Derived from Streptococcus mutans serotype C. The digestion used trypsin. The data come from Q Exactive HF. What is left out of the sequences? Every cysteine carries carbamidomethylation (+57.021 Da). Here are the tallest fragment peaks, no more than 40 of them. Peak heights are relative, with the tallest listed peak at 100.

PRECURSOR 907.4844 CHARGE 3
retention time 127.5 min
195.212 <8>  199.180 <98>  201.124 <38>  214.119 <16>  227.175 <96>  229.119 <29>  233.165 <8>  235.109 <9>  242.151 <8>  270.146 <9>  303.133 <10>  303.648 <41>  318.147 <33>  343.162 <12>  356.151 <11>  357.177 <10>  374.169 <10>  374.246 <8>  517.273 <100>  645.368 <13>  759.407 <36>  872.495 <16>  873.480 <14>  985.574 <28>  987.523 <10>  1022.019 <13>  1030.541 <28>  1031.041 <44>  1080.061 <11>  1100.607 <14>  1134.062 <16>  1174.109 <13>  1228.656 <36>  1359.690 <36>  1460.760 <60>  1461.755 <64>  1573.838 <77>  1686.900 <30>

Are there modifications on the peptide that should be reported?
Modifications to report: none.

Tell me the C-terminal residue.
Arginine, R.

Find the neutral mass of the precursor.
2719.431 Da, calculated as (m/z − 1.00728) × 3.

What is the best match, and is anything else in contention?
{"LLFSTVSNTAILTMQDLLNKPASSR": "90%"}

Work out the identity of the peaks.
| m/z | ion |
|---|---|
| 199.180 | a2 |
| 201.124 | TV internal |
| 227.175 | b2 |
| 229.119 | DL internal |
| 235.109 | FS internal |
| 343.162 | PASS internal |
| 357.177 | QDL internal |
| 374.169 | SNTA internal |
| 374.246 | b3 |
| 517.273 | y5 |
| 645.368 | y6 |
| 759.407 | y7 |
| 872.495 | y8 |
| 985.574 | y9 |
| 1022.019 | y19-NH3²⁺ |
| 1030.541 | y19²⁺ |
| 1031.041 | y19²⁺ isotope |
| 1080.061 | y20²⁺ |
| 1100.607 | y10 |
| 1174.109 | y22²⁺ |
| 1228.656 | y11 |
| 1359.690 | y12 |
| 1460.760 | y13 |
| 1461.755 | y13 isotope |
| 1573.838 | y14 |
| 1686.900 | y15 |

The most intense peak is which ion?
What appears at m/z 517.273 is y5, namely the last 5 residues (PASSR), charge 1+.

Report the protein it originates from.
4-alpha-glucanotransferase (malQ, A0AAX1K2T7), residues 435 to 459.